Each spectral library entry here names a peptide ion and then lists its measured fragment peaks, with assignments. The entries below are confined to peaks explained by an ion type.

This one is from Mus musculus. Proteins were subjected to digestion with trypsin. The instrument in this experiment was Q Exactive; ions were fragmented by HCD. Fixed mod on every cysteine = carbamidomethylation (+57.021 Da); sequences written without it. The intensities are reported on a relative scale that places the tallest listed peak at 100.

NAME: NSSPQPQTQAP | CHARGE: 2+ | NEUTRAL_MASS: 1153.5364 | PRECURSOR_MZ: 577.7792
Mass  Abundance %  ion
116.071  100  y1
226.119  41  internal-PQ
202.083  32  b2
187.108  31  y2
526.264  15  y5-H2O
101.071  10  Q immonium
641.329  10  y6
87.056  9  a1
455.226  9  internal-QPQT
514.226  8  b5
230.114  7  internal-QT
84.045  7  Q-NH3 immonium
327.166  6  internal-PQT
174.087  6  a2
301.151  6  internal-TQA
289.115  6  b3
271.104  6  b3-H2O
309.156  6  internal-PQT-H2O
198.124  4  internal-PQ-CO
751.381  4  y7-H2O
313.151  4  internal-SPQ
185.055  4  b2-NH3
451.230  3  internal-PQPQ
184.072  3  b2-H2O
496.217  3  b5-H2O
386.168  3  b4
1039.479  2  b10
297.157  2  y3-H2O
212.104  2  internal-QT-H2O
185.093  2  internal-SP
200.104  2  internal-QA
486.233  2  a5
298.143  2  y3-NH3
295.141  2  internal-SPQ-H2O
739.336  2  b7
//
ID confidence: near certain, 99%

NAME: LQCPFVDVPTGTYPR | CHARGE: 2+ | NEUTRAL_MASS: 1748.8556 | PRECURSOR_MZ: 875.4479
Mass  Abundance %  ion
242.151  100  b2
1348.690  100  y12
791.404  90  y7
1005.503  63  y9
890.476  56  y8
402.183  46  b3
754.866  44  y13 2+
1508.720  34  y13
405.160  33  internal-CPF
175.119  26  y1
133.043  21  C(cam) immonium
1104.575  20  y10
225.123  18  b2-NH3
504.229  16  internal-CPFV
459.226  12  internal-PFVD
136.076  11  Y immonium
158.093  6  y1-NH3
//
ID confidence: near certain, 98%

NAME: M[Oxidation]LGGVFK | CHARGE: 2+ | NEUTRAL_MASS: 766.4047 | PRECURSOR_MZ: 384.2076
Mass  Abundance %  ion
86.097  100  L/I immonium
72.081  75  V immonium
129.103  41  y1-H2O
84.081  40  K-NH3 immonium
120.081  37  F immonium
147.113  37  y1
311.172  36  b4-CH4SO
294.184  22  y2
130.087  22  y1-NH3
507.293  16  y5
393.251  10  y3
197.129  6  b2-CH4SO
474.239  5  b5
276.170  5  y2-H2O
//
ID confidence: very likely, 90%